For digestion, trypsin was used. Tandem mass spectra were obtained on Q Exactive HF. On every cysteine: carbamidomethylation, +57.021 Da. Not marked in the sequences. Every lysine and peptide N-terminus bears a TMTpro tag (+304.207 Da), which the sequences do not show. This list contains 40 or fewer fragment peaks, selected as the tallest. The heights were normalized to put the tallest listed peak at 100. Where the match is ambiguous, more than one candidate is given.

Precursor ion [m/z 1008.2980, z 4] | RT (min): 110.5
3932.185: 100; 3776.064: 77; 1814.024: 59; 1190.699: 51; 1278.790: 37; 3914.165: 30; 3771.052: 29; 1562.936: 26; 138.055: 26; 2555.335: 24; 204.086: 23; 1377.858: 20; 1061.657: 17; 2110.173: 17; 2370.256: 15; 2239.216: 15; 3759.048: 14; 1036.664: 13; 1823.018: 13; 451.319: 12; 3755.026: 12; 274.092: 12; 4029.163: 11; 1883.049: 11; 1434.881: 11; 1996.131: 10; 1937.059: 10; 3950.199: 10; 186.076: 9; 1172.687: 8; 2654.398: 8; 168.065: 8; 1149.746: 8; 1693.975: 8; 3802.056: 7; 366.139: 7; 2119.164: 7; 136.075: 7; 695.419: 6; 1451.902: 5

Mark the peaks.
1814.02: y16, 1190.70: y10, 1278.79: b6, 1562.94: b9, 2555.34: y23-H3PO4, 1377.86: b7, 1061.66: y9, 2110.17: y19-H3PO4, 2370.26: y21-H3PO4, 2239.22: y20-H3PO4, 1036.66: b4, 1823.02: b11, 1883.05: y17-H3PO4, 1434.88: b8, 1996.13: y18-H3PO4, 1937.06: b12, 1172.69: y10-H2O, 2654.40: y24-H3PO4, 1149.75: b5, 1693.98: b10, 2119.16: b14-H3PO4, 695.42: y6

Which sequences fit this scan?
{"KIGELEVGQMENIS(+79.97)PGQIIDEPIRPVNIPR": "firm, 99%"}

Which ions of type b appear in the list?
b4, b5, b6, b7, b8, b9, b10, b11 and b12.

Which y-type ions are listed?
y6, y9, y10 and y16.